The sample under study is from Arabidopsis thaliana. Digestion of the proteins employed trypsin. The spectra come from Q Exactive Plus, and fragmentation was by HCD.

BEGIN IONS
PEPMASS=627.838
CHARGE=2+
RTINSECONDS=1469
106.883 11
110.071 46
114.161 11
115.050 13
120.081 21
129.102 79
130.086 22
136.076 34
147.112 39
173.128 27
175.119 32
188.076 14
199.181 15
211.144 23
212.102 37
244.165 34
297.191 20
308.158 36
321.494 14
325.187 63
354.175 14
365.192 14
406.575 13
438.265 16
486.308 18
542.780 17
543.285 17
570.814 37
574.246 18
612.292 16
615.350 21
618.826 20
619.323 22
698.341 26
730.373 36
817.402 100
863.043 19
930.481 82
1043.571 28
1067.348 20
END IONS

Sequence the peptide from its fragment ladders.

The 2+ precursor at m/z 627.838 corresponds to a neutral mass of 1253.661 Da.

Series: y; read from: C-terminus; start: water plus a proton (19.018):
y1 147.112: +128.094 = K
y2 244.165: +97.053 = P
y(n) 486.308: +242.143 = a gap that may be E + L/I, or K + N (this step gives no order)
y(n) 615.350: +129.042 = E
y(n) 730.373: +115.023 = D
y(n) 817.402: +87.029 = S
y(n) 930.481: +113.079 = L/I
y(n) 1043.571: +113.090 = L/I
The gap from the last y ion to the whole peptide (MH+) is 211.10, which corresponds to a gap that may be N + P (this step gives no order)

b ladder (N-terminus first), start = proton (1.007):
b2 212.102: +211.095 = a gap that may be N + P (this step gives no order)
b3 325.187: +113.085 = L/I
b4 438.265: +113.078 = L/I

Result: <gap 211.095>LLSDE<gap 242.143>PK, incomplete where a mass is shown. Any L could be I.

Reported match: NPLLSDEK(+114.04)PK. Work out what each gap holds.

211.095: NP, 211.096 by calculation
242.143: K(+114.04), 242.138 by calculation
Its calculated mass is 1253.662 Da, and the precursor gives 1253.661.

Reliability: 0.99
Fragment ions: y1-H2O (129.102), y1-NH3 (130.086), y1 (147.112), internal PL (211.144), b2 (212.102), y2 (244.165), a3 (297.191), b3-NH3 (308.158), b3 (325.187), b4 (438.265), y3 (486.308), y9++ (570.814), internal SDEK(+114.04) (574.246), y4 (615.350), parent-H2O++ (618.826), parent-NH3++ (619.323), y5 (730.373), y6 (817.402), y7 (930.481), y8 (1043.571)